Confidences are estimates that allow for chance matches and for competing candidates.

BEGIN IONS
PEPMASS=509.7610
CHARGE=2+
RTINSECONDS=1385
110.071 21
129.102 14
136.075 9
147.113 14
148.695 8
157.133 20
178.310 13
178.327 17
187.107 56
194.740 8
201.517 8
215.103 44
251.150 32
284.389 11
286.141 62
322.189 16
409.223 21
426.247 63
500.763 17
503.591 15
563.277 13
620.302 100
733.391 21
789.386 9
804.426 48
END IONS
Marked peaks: 129.102 y1-H2O | 147.113 y1 | 187.107 a2 | 215.103 b2 | 286.141 b3 | 500.763 p-H2O++ | 563.277 y6 | 620.302 y7 | 733.391 y8 | 804.426 y9
Sequences that fit:
* DVAIGGTGSNK (confidence 99%)
Modified residues: none
Precursor mass error: -1.6 ppm
Intensity explained: 59%
Bonds covered: 5 of 10
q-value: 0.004
Precursor neutral mass: 1017.507 Da
Peptide ends: one end was not made by the enzyme
Residues the ladder does not order: D1-V2, G6-N10

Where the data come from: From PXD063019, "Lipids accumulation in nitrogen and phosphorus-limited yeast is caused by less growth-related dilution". Organisms in this study: Yarrowia lipolytica and Rhodotorula toruloides. Sample details: strain: IFO0880; material: cells; method: label-free data-dependent acquisition, Orbitrap Fusion Lumos. Digested with trypsin. Fragmentation by HCD.